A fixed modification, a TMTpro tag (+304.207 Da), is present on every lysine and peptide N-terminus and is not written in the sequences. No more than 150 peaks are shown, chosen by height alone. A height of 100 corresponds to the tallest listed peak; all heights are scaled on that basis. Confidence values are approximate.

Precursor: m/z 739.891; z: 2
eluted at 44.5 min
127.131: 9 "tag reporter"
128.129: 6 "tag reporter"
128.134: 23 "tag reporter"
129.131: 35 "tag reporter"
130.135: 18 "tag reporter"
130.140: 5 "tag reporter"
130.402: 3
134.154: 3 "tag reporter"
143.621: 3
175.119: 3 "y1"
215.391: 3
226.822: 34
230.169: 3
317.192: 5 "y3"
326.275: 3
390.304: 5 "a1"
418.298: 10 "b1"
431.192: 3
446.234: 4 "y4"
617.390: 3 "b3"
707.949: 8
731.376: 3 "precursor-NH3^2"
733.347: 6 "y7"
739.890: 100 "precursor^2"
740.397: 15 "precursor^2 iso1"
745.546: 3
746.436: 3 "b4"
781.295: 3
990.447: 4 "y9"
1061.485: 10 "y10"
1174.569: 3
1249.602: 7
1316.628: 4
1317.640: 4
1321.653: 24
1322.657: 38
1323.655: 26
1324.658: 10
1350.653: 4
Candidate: LAQEASQ[+0.9840]EAAR (0.95)
Formula: C55[13C]7H104N16[15N]2O23; Calculated monoisotopic mass: 1477.7697 Da

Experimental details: Digestion was done with trypsin. Acquisition instrument: Orbitrap Fusion Lumos.